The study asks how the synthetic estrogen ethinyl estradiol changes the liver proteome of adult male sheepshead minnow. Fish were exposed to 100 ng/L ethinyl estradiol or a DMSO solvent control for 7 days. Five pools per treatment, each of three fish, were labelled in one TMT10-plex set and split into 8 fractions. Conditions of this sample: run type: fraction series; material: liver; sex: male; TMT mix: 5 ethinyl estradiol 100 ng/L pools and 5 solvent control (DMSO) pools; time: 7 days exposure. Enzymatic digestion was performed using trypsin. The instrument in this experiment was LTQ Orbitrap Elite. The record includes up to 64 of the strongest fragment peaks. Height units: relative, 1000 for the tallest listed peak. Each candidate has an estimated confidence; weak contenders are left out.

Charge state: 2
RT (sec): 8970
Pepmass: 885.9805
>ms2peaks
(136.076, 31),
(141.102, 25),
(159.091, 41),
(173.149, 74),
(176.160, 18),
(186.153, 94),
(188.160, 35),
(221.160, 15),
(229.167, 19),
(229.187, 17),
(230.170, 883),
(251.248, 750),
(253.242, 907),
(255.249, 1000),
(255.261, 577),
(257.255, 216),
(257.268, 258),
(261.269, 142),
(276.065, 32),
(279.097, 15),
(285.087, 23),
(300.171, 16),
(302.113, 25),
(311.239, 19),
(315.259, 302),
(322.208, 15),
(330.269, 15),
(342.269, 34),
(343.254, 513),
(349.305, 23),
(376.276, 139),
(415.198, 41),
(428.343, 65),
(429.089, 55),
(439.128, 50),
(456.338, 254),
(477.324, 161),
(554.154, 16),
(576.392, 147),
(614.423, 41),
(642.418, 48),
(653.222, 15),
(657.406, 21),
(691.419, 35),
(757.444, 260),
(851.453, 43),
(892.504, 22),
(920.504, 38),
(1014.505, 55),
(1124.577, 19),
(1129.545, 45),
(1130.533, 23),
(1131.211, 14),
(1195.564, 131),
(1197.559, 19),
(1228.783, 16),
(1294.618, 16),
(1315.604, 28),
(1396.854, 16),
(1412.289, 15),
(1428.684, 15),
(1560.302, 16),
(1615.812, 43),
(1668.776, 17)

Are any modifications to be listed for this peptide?
Yes. Reportable: a TMT 6/10/11-plex tag on the N-terminus, carbamidomethylation on C6 and a TMT 6/10/11-plex tag on K10.

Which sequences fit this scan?
(tmt)-LLWDYC(cam)DVTK(tmt)
Reliability: very high

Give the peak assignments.
136.08 Imm-Y; 159.09 Imm-W; 230.17 cleaved tag; 315.26 a1; 343.25 b1; 376.28 y1; 415.20 internal LWD; 428.34 a2; 439.13 internal DYC(cam); 456.34 b2; 477.32 y2; 554.15 internal DYC(cam)D; 576.39 y3; 614.42 a3; 642.42 b3; 691.42 y4; 757.44 b4; 851.45 y5; 920.50 b5; 1014.51 y6; 1129.55 y7; 1195.56 b7

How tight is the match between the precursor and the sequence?
The error is +2.1 ppm relative to the theoretical m/z of 885.9787.

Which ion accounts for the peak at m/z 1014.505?
The signal at m/z 1014.505 is annotated y6: the last 6 residues (YCDVTK), charge 1+.

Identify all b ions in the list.
b1, b2, b3, b4, b5 and b7.